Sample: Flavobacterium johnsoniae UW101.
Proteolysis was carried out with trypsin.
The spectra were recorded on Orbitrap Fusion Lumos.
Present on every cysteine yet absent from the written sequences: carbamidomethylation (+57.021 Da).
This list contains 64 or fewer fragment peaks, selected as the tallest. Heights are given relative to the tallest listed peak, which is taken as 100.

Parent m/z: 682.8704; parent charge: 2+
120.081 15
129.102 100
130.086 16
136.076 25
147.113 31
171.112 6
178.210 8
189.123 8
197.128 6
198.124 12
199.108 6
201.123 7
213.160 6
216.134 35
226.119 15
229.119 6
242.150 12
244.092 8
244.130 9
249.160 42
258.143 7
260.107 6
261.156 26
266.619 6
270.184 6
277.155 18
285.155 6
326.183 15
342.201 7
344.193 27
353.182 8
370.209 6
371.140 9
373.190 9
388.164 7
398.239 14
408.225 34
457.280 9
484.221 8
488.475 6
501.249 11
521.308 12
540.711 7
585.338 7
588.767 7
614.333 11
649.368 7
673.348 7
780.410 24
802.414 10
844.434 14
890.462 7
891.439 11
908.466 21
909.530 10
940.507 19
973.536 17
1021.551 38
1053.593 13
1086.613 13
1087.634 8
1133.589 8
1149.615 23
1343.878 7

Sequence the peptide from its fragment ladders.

Taking the precursor at m/z 682.8704 with its charge of 2+, we get a neutral mass of 1363.726 Da.

For the y series, read from the C-terminus and start from water plus a proton (19.018):
y1 147.113: +128.095 = K
y2 261.156: +114.043 = N
y3 408.225: +147.069 = F
y4 521.308: +113.083 = L/I
y5 649.368: +128.060 = Q
y6 780.410: +131.042 = M
y7 908.466: +128.056 = Q
y8 1021.551: +113.085 = L/I
y9 1149.615: +128.064 = Q
MH+ - last y ion: 215.12 = a mass that would fit K + S

b ladder from the N-terminus, baseline proton = 1.007:
b2 216.134: +215.127 = a mass that would fit K + S
b3 344.193: +128.059 = Q
b4 457.280: +113.087 = L/I
b5 585.338: +128.058 = Q
b7 844.434: +259.096 = a mass that would fit C(+57.02) + V, or M + Q

What the steps support is [215.127]QLQMQLFNK; they leave the rest open. L stands for leucine or isoleucine, which have the same mass.

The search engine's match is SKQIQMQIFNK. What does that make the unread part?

SK accounts for the 215.127 gap (calc. 215.127).
The whole peptide comes to 1363.728 Da, against 1363.726 measured.

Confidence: 99%
Peak assignments:
147.113 → y1
261.156 → y2
408.225 → y3
521.308 → y4
649.368 → y5
780.410 → y6
908.466 → y7
1021.551 → y8
1149.615 → y9
216.134 → b2
344.193 → b3
457.280 → b4
585.338 → b5
844.434 → b7
129.102 → y1-H2O
130.086 → y1-NH3
244.130 → y2-NH3
891.439 → y7-NH3
198.124 → b2-H2O
199.108 → b2-NH3
326.183 → b3-H2O
242.150 → internal-QI
260.107 → internal-QM
370.209 → internal-QIQ
373.190 → internal-IQM
388.164 → internal-QMQ
501.249 → internal-QIQM
120.081 → F immonium